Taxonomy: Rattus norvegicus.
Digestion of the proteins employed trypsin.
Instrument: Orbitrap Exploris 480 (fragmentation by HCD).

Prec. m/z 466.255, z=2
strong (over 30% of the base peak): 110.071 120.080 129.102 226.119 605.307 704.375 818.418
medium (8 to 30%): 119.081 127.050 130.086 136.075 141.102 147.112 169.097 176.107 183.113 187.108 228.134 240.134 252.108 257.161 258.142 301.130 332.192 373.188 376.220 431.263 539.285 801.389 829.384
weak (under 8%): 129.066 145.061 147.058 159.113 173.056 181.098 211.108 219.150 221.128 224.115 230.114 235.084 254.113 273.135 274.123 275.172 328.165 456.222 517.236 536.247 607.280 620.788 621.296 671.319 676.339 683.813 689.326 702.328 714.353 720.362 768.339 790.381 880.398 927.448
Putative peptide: INVC[+71.0371]VGQK (0.90)
Modified residues: propionamide on C4; Elemental formula: C39H70N12O12S; Calculated monoisotopic mass: 930.4957 Da; Backbone bonds with an ion: 7 of 7; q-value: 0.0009; From protein: WD repeat-containing protein 37 (Wdr37, A0ABK0LE87); Position in protein: 416-423; Protein's organism: Rattus norvegicus; Stretches of unproven order: none
Peak assignments:
| m/z | ion |
|---|---|
| 147.112 | y1 |
| 275.172 | y2 |
| 332.192 | y3 |
| 431.263 | y4 |
| 605.307 | y5 |
| 704.375 | y6 |
| 818.418 | y7 |
| 228.134 | b2 |
| 129.102 | y1-H2O |
| 130.086 | y1-NH3 |
| 257.161 | y2-H2O |
| 258.142 | y2-NH3 |
| 801.389 | y7-NH3 |
| 211.108 | b2-NH3 |
| 373.188 | internal-VC[+71.0371]V |